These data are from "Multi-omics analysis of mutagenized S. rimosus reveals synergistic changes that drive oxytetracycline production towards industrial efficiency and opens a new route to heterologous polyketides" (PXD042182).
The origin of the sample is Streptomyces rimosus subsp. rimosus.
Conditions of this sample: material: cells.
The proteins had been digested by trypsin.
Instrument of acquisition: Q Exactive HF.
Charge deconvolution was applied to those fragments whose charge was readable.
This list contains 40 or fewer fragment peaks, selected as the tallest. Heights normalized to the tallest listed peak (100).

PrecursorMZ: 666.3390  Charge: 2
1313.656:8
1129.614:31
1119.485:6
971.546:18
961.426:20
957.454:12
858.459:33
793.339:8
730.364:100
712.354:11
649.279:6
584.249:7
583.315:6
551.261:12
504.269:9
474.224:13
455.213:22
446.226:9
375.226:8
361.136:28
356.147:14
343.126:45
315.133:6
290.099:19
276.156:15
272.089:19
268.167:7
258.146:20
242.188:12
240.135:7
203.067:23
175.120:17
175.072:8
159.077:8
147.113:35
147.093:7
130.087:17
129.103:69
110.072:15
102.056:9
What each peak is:
147.113  y1
276.156  y2
375.226  y3
504.269  y4
730.364  y6
858.459  y7
971.546  y8
1129.614  y10
203.067  b2
290.099  b3
361.136  b4
474.224  b5
957.454  b9
129.103  y1-H2O
130.087  y1-NH3
258.146  y2-H2O
712.354  y6-H2O
272.089  b3-H2O
343.126  b4-H2O
175.072  a2
446.226  a5
159.077  internal SA
242.188  internal LK
356.147  internal PEE
455.213  internal PEEV
102.056  imm. E
Suggested sequence: SDSALKPEEVEK (99%)
Modified residues: none | Elemental formula: C56H94N14O23 | Monoisotopic mass: 1330.6616 Da | Precursor error: +1.4 ppm | Backbone bonds with an ion: 9 of 11 | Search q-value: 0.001 | Protein: Phosphate-binding protein (pstS1, A0ABY3Z5U7) | Taxon: Streptomyces rimosus | Measured neutral mass: 1330.663 Da | Peptide ends: one end was not made by the enzyme | Residues the ladder does not order: S1-D2, P7-E8